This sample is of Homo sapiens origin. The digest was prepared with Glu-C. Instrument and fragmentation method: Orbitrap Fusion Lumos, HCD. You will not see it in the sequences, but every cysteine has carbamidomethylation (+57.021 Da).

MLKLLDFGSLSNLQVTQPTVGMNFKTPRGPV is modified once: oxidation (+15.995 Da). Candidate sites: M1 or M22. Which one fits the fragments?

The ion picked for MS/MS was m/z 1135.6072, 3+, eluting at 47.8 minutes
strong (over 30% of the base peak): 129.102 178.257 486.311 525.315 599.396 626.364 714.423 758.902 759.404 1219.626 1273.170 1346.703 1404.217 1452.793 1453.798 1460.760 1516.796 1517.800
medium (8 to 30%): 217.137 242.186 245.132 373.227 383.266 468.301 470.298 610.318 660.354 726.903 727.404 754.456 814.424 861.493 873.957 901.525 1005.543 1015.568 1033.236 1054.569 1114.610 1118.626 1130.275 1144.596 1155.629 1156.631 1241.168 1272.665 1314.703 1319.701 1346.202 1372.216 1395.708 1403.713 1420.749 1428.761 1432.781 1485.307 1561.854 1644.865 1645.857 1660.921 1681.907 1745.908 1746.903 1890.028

b4 at 486.311, y14^2 at 758.902 and y14 at 1516.796 can be explained by M22 but not by M1. It sits on M22: MLKLLDFGSLSNLQVTQPTVGM(+15.99)NFKTPRGPV.

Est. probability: 99%
Annotated peaks:
217.14  a2
242.19  int LK
245.13  b2
373.23  b3
468.30  b4-H2O
470.30  int KLLD
486.31  b4
525.32  y5
599.40  b5
610.32  y11^2
626.36  y6
660.35  b12^2
714.42  b6
726.90  y14-CH4SO^2
727.40  y14-CH4SO^2 isotope
754.46  y7
758.90  y14^2
759.40  y14^2 isotope
814.42  y15-NH3^2
861.49  b7
901.53  y8
1005.54  b9
1015.57  y9
1118.63  b10
1144.60  y10-H2O
1155.63  y11-CH4SO
1156.63  y11-CH4SO isotope
1219.63  y11
1272.67  y24^2
1273.17  y24^2 isotope
1319.70  b12
1346.20  y25^2
1403.71  y26^2
1404.22  y26^2 isotope
1432.78  b13
1452.79  y14-CH4SO
1453.80  y14-CH4SO isotope
1516.80  y14
1517.80  y14 isotope
1644.87  y15
1645.86  y15 isotope
1681.91  y16-CH4SO
1745.91  y16
1746.90  y16 isotope